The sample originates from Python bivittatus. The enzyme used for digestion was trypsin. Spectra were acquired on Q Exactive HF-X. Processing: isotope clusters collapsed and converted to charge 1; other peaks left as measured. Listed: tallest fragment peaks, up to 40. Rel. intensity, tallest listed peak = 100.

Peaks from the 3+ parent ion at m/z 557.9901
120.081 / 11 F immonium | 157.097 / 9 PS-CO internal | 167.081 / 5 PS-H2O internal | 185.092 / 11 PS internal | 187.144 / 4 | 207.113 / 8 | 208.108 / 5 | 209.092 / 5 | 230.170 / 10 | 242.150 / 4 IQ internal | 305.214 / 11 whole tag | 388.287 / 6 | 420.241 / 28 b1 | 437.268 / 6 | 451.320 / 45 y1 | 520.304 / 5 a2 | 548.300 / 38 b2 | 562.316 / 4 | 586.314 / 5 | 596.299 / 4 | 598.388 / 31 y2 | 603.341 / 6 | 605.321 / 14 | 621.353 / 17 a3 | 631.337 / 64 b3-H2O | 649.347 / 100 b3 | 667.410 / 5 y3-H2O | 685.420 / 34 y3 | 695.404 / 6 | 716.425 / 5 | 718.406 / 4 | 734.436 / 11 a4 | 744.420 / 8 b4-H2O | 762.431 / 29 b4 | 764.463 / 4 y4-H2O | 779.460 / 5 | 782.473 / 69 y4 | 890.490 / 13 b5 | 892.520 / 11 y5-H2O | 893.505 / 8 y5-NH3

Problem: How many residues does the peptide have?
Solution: Number of residues: 9.

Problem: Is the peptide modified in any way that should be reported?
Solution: Yes, it bears a TMTpro tag on the N-terminus and a TMTpro tag on K9.

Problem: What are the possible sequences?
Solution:
1. [TMTpro]-DQTIQPSFK[TMTpro] 0.99

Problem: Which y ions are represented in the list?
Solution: y1, y2, y3 and y4.

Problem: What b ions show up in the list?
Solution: b1, b2, b3, b4 and b5.